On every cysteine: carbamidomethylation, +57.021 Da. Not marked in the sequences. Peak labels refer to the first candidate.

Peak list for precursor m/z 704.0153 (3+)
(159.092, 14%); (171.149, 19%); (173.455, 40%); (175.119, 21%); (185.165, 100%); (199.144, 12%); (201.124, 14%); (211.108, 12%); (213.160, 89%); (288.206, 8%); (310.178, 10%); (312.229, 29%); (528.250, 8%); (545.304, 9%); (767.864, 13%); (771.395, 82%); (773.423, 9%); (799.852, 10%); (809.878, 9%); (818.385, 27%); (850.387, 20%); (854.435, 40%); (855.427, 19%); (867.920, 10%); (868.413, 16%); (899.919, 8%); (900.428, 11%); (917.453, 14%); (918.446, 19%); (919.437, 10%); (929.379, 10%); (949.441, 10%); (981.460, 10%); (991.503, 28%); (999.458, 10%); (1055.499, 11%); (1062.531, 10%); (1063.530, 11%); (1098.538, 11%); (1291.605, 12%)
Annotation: 175.12 = y1 | 545.30 = y4 | 771.40 = y6 | 918.45 = y7 | 1055.50 = y8 | 528.25 = y8 2+ | 799.85 = y13 2+ | 850.39 = y14 2+ | 899.92 = y15 2+ | 949.44 = y16 2+ | 213.16 = b2 | 312.23 = b3 | 854.44 = y7-CH4SO | 900.43 = y7-H2O | 1062.53 = y9-CH4SO | 1291.61 = y11-CH4SO | 917.45 = y16-CH4SO 2+ | 185.17 = a2 | 171.15 = int(VV-CO) | 199.14 = int(VV) | 201.12 = int(VT) | 159.09 = imm(W) | 1063.53 = y9-CH4SO M+1
Match: VIVVTGWDNAHM(+15.99)PEQIER (99%)
Modifications: oxidation on M12
Molecular formula: C92H144N26O29S
Monoisotopic mass: 2109.0313 Da
Precursor mass error: -3.4 ppm
Share of listed intensity explained: 69%
Protein: Periplasmic binding protein (HMPREF0397_0129, D5RA94)
Protein positions: 128-145
Measured neutral mass: 2109.024 Da

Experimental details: Material from Fusobacterium nucleatum subsp. nucleatum ATCC 23726 was analysed. Conditions of this sample: strain: ATCC 23726. The digesting enzyme was trypsin. Instrument = Orbitrap Fusion; fragmentation = HCD.